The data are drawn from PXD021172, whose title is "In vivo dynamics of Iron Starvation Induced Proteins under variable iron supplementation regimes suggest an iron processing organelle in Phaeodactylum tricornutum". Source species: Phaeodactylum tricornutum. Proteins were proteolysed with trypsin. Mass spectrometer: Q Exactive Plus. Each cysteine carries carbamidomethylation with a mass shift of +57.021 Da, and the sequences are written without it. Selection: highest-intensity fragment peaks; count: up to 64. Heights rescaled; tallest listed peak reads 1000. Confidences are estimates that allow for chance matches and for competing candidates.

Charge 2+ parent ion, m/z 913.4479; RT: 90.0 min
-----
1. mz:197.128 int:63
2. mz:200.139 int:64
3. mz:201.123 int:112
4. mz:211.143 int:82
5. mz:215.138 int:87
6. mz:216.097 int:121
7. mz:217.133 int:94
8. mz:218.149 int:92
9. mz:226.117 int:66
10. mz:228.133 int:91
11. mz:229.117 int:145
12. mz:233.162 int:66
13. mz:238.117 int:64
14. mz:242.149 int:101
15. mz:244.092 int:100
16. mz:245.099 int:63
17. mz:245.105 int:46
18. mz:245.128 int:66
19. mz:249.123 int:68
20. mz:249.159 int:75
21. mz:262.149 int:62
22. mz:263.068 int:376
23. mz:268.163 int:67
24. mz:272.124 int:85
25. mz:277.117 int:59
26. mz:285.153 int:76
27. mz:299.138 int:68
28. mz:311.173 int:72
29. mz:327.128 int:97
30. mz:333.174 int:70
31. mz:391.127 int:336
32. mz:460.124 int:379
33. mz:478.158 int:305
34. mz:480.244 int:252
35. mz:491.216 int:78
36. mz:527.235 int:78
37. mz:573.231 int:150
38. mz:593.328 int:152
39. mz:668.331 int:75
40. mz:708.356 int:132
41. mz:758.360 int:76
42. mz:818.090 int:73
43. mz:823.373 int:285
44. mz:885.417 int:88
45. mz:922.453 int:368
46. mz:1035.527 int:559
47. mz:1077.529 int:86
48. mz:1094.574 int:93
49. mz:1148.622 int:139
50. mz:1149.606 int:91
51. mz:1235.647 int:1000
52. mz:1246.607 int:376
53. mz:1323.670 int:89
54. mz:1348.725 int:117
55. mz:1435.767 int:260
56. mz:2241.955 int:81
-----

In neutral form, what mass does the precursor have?
With 1.00728 as the proton mass, (m/z − 1.00728) × 2 = 1824.881 Da.

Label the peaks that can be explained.
1235.647 = y11 | 1035.527 = y9 | 263.068 = b2 | 922.453 = y8 | 391.127 = b3 | 478.158 = b4 | 823.373 = y7 | 1435.767 = y13 | 480.244 = y4 | 593.328 = y5 | 573.231 = b5-18 | 229.117 = int. DL | 1148.622 = y10 | 708.356 = y6 | 216.097 = int. QS | 1348.725 = y12 | 201.123 = y2-17 | 327.128 = b3-64 | 218.149 = y2 | 491.216 = int. DDLF | 333.174 = y3 | 200.139 = y2-18

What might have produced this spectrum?
DM(ox)QSISLLVDDLFDAK 0.99

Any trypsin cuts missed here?
None present.

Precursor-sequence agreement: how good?
The calculated m/z is 913.4480, so the error is -0.2 ppm.